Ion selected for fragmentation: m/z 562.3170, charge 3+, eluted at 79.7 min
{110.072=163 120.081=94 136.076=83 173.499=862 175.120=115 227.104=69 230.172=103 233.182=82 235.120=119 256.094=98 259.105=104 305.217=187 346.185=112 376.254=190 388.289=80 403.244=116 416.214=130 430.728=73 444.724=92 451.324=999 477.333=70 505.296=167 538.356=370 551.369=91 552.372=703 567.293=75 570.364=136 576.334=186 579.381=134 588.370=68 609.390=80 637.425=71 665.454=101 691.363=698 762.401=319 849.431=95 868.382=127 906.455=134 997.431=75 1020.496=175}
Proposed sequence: [+304.2071]-AEADASGNLTK[+304.2071]
Confidence: near certain, 99%
Molecular formula: C59[13C]14H123N15[15N]4O25; Monoisotopic mass: 1683.9289 Da; Mass error: +0.2 ppm; Share of listed intensity explained: 52%; Backbone bonds with an ion: 10 of 10; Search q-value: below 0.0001
Peaks accounted for: 451.324 = y1, 552.372 = y2, 665.454 = y3, 376.254 = b1, 505.296 = b2, 576.334 = b3, 691.363 = b4, 762.401 = b5, 849.431 = b6, 906.455 = b7, 1020.496 = b8, 259.105 = int(SGN), 305.217 = whole tag

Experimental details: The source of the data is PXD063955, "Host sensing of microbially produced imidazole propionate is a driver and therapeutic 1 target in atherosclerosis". The sample was taken from Mus musculus. Protein cleavage by trypsin. Mass spectrometer: Orbitrap Fusion. Fragmentation method: HCD.